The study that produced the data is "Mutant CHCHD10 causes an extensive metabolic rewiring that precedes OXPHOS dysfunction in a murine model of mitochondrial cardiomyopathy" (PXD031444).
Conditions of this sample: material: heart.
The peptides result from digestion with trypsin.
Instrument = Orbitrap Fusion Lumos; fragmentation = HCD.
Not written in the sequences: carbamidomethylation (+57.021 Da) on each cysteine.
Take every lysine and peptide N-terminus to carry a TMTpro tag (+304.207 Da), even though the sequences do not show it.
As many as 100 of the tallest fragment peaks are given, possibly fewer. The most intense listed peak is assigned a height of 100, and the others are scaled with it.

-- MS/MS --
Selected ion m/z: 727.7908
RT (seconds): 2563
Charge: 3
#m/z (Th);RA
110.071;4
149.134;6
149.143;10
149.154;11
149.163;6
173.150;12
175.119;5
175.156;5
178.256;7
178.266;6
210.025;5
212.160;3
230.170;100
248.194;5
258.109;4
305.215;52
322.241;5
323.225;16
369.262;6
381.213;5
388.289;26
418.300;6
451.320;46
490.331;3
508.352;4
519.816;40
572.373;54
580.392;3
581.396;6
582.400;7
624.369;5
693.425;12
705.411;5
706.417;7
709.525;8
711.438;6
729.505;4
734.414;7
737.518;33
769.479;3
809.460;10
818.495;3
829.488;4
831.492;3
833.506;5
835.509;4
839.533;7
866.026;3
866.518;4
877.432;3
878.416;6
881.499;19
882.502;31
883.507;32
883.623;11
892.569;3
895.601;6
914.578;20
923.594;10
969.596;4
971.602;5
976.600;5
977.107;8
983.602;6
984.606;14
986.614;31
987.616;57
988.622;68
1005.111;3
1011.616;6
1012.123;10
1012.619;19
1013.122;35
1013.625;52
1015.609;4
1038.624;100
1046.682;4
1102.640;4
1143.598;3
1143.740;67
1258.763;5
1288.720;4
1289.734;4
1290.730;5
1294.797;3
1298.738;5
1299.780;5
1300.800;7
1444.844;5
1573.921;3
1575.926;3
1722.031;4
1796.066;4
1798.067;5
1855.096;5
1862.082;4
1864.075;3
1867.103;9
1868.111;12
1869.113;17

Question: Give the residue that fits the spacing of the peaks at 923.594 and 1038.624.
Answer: Delta = 115.030; match: aspartate (D) (residue mass 115.027).

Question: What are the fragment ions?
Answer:
* 305.22 = intact tag
* 369.26 = b1^2
* 451.32 = y1
* 519.82 = b3^2
* 572.37 = y4^2
* 693.43 = PYK internal
* 709.53 = a1
* 737.52 = b1
* 866.03 = b6^2
* 883.62 = y2
* 895.60 = a2
* 923.59 = b2
* 1038.62 = b3
* 1046.68 = y3
* 1143.74 = y4
* 1258.76 = y5
* 1298.74 = b5
* 1444.84 = y6

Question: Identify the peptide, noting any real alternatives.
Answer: KWDPYKK, secure, 99%